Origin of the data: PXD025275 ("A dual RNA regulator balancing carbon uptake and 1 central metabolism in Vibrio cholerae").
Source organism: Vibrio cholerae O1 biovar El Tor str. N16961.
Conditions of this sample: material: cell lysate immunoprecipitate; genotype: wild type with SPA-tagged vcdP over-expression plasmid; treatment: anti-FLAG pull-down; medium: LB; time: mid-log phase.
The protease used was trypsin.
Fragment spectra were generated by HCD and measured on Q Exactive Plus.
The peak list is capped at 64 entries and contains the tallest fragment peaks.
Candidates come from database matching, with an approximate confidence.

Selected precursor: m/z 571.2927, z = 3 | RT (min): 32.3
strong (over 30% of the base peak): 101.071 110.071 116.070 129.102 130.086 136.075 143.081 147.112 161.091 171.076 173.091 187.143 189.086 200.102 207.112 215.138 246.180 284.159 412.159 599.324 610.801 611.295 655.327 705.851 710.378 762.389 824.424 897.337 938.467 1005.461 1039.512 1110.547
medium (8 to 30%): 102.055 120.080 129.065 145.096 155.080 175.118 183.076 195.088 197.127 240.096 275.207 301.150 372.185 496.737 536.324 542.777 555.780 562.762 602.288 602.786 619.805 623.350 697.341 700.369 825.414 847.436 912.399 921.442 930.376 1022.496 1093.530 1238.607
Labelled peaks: 101.071 imm Q, 120.080 imm F, 129.102 y1-H2O, 130.086 y1-NH3, 145.096 internal TA-CO, 147.112 y1, 155.080 internal TA-H2O, 161.091 a2, 171.076 b2-H2O, 173.091 internal TA, 187.143 internal TL-CO, 189.086 b2, 197.127 internal TL-H2O, 200.102 internal AQ, 215.138 internal TL, 275.207 y2, 284.159 b3-H2O, 301.150 internal TAQ, 372.185 internal TAQA, 536.324 y4, 555.780 y10++, 610.801 y11-H2O++, 611.295 y11-NH3++, 619.805 y11++, 623.350 y5, 655.327 y12++, 697.341 y13-NH3++, 705.851 y13++, 710.378 y6, 762.389 y14++, 824.424 y7, 921.442 y8-NH3, 938.467 y8, 1022.496 y9-NH3, 1039.512 y9, 1093.530 y10-NH3, 1110.547 y10, 1238.607 y11
Call: STLTAQATNNSSNFKK (almost certain, 99%)
Formula: C71H118N22O27 | Theoretical neutral mass: 1710.8537 Da | Error: +1.5 ppm | Explained intensity: 64% | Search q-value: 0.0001 | Protein: protein-N(pi)-phosphohistidine--D-fructose phosphotransferase (VC_1821, Q9KR26) | Observed mass: 1710.856 Da | Order taken from the database: S1-T2, N13-F14